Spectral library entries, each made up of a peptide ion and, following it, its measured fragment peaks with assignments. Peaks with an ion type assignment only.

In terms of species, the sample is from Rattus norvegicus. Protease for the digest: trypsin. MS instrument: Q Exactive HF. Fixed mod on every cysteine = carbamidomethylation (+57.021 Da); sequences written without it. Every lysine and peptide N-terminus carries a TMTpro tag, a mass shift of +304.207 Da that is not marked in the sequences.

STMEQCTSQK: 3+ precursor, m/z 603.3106
198.087 6 int. SQ-H2O
216.098 3 int. SQ
240.098 14 int. EQ-H2O
258.108 7 int. EQ
305.214 11 whole tag
392.246 10 b1
451.320 71 y1
465.299 2 a2
475.283 10 b2-H2O
493.294 49 b2
561.369 9 y2-H2O
562.352 27 y2-NH3
579.378 32 y2
596.339 16 a3
606.323 12 b3-H2O
624.334 93 b3
648.400 3 y3-H2O
649.383 8 y3-NH3
666.410 56 y3
725.382 15 a4
749.447 2 y4-H2O
750.432 5 y4-NH3
753.377 100 b4
767.458 28 y4
853.440 10 a5
863.424 4 b5-H2O
881.435 52 b5
927.489 10 y5
1013.471 5 a6
1037.535 2 y6-H2O
1041.465 11 b6
Match confidence: confident

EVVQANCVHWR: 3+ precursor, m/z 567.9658
110.071 100 imm H
175.119 15 y1
305.215 30 whole tag
361.198 5 y2
434.257 16 b1
498.257 8 y3
533.326 29 b2
757.356 7 y5
760.455 5 b4
871.398 12 y6
942.436 12 y7
1053.468 4 y8-NH3
1070.496 6 y8
Match confidence: confident

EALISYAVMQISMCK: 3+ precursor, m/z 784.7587
136.076 39 imm Y
223.108 2 int. SY-CO
235.107 2 int. YA
251.103 3 int. SY
260.106 12 int. MQ
305.214 3 whole tag
322.139 5 int. SYA
359.175 3 int. VMQ
373.190 2 int. MQI
434.257 3 b1
451.320 21 y1
505.294 6 b2
611.350 43 y2
618.378 22 b3
731.462 36 b4
742.391 24 y3
800.483 65 b5-H2O
818.494 41 b5
829.422 72 y4
942.506 22 y5
953.560 3 a6
963.546 59 b6-H2O
981.557 22 b6
1052.596 100 b7
1070.566 10 y6
1151.663 42 b8
1201.605 8 y7
1282.705 9 b9
1410.764 2 b10
1523.844 3 b11
1621.816 2 y11
Match confidence: confident

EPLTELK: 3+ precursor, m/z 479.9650
183.149 3 int. PL-CO
197.128 7 int. LT-H2O
203.102 9 int. TE-CO
211.144 1 int. PL
213.087 3 int. TE-H2O
215.139 4 int. LT
226.163 1 y1^2
231.097 9 int. TE
294.181 8 int. PLT-H2O
305.214 13 whole tag
312.191 2 int. PLT
406.262 6 a1
434.257 97 b1
451.319 100 y1
531.309 38 b2
564.404 49 y2
616.399 15 a3
644.393 41 b3
675.436 6 y3-H2O
693.446 16 y3
717.446 2 a4
727.431 31 b4-H2O
745.441 16 b4
776.484 1 y4-H2O
794.494 10 y4
846.488 3 a5
856.473 7 b5-H2O
874.483 18 b5
986.620 2 y6-H2O
Match confidence: confident

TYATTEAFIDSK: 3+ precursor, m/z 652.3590
120.081 88 imm F
136.076 4 imm Y
185.092 7 int. TT-H2O
191.118 7 int. AF-CO
201.087 4 int. EA
203.103 5 int. TT
213.087 9 int. TE-H2O
219.113 4 int. AF
229.118 4 int. ID
231.098 13 int. TE
233.165 13 int. FI-CO
261.160 4 int. FI
302.135 4 int. TEA
305.214 10 whole tag
376.186 3 int. FID
406.262 13 b1
451.320 34 y1
538.352 71 y2
541.330 3 a2
551.315 3 b2-H2O
569.325 39 b2
612.368 4 a3
635.369 13 y3-H2O
640.362 72 b3
713.415 5 a4
723.400 41 b4-H2O
741.410 62 b4
748.453 5 y4-H2O
766.463 50 y4
824.447 100 b5-H2O
842.458 32 b5
913.531 18 y5
943.505 8 a6
953.490 50 b6-H2O
971.500 57 b6
984.568 5 y6
1014.542 5 a7
1024.527 7 b7-H2O
1042.537 87 b7
1161.609 5 a8
1189.606 14 b8
Match confidence: confident

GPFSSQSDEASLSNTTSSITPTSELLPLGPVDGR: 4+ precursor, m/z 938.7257
171.113 2 int. LG
199.108 3 int. TP
216.098 4 int. SQ
232.140 11 y2
245.077 2 int. DE
303.130 2 int. SSQ
332.109 3 int. SDE
362.236 5 b1
369.177 2 int. GPVD
415.182 5 int. PTSE
528.266 3 int. PTSEL
543.289 6 y5
578.362 2 a3
600.310 16 y6
606.358 15 b3
641.351 3 int. PTSELL
675.379 3 b4-H2O
693.390 15 b4
713.395 5 y7
762.411 5 b5-H2O
780.422 8 b5
793.424 3 y8-NH3
810.447 100 y8
890.470 5 b6-H2O
908.480 19 b6
923.532 15 y9
977.502 2 b7-H2O
995.513 10 b7
1036.616 6 y10
1092.528 3 b8-H2O
1110.539 11 b8
1221.570 4 b9-H2O
1239.582 14 b9
1252.692 3 y12
1292.609 3 b10-H2O
1310.620 14 b10
1379.641 10 b11-H2O
1397.651 9 b11
1450.791 18 y14
1492.724 5 b12-H2O
1510.735 6 b12
1551.839 6 y15
1579.754 2 b13-H2O
1597.767 5 b13
1794.843 3 b15-H2O
1895.893 2 b16-H2O
2284.084 2 b20-H2O
Match confidence: confident